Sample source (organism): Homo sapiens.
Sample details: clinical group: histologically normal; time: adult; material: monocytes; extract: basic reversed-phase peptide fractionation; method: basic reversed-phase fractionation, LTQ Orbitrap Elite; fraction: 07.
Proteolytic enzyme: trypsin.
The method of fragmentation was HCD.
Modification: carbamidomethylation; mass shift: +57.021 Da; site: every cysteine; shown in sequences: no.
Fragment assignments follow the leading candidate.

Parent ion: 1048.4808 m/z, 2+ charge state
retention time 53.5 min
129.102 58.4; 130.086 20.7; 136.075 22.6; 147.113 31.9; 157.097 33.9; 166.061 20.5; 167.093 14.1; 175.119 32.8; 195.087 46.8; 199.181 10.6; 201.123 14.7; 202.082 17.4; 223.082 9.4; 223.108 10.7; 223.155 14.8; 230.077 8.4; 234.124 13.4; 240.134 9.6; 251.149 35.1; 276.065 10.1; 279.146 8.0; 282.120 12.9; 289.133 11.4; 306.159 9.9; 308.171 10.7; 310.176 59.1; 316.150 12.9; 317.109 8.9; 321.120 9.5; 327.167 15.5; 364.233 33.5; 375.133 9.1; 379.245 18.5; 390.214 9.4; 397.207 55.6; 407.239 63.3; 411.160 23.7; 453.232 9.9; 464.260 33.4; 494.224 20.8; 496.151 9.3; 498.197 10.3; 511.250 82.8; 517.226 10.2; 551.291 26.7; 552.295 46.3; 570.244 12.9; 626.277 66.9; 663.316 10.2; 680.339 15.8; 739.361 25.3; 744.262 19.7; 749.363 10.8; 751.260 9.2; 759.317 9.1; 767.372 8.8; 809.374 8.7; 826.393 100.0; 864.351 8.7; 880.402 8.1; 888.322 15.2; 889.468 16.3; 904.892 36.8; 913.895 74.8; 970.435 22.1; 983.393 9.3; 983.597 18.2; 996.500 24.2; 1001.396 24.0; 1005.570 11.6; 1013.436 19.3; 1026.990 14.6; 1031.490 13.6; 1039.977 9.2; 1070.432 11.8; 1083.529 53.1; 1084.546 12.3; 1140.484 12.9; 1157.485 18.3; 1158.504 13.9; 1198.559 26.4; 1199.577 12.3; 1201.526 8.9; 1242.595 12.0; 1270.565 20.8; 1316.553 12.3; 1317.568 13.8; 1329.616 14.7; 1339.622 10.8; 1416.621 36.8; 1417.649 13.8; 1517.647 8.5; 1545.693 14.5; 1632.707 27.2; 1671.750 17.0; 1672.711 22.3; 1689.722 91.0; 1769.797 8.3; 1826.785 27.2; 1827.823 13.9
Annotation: 826.393 (y7) | 1689.722 (y16) | 511.250 (y4) | 913.895 (y17^2) | 626.277 (y5) | 407.239 (b3) | 310.176 (y2) | 129.102 (a1) | 397.207 (y3) | 1083.529 (y10) | 195.087 (int HG) | 904.892 (y17-H2O^2) | 1416.621 (y13) | 251.149 (int IH) | 157.097 (b1) | 464.260 (b4) | 147.113 (y1) | 1826.785 (y17) | 1632.707 (y15) | 551.291 (b5) | 1198.559 (y11) | 739.361 (y6) | 996.500 (y9) | 411.160 (int HGSE) | 136.075 (imm(Y)) | 1672.711 (y16-NH3) | 970.435 (y18^2) | 494.224 (y4-NH3) | 1270.565 (b12) | 130.086 (y1-NH3) | 1013.436 (b9) | 379.245 (a3) | 1157.485 (b11) | 202.082 (int NS) | 680.339 (b6) | 223.155 (int IH-CO) | 201.123 (int IS) | 167.093 (int HG-CO) | 282.120 (int HGS) | 570.244 (b11-H2O^2) | 316.150 (int SLD) | 749.363 (b7-H2O) | 308.171 (int IHG) | 1039.977 (precursor-NH3^2) | 317.109 (int DNS) | 767.372 (b7) | 809.374 (y7-NH3) | 230.077 (int DN) | 880.402 (b8-H2O)
Ranking:
  [+43.0058]-IIHGSESMDSGISLDNSYK (prob. 99%)
PTMs: carbamylation on the N-terminus | Formula: C87H138N24O34S | Monoisotopic mass: 2094.9528 Da | Precursor error: -2.7 ppm | Intensity explained: 68% | Bond coverage: 18 of 18 | Protein match: Caspase-3 (CASP3, P42574) | Protein positions: 20-38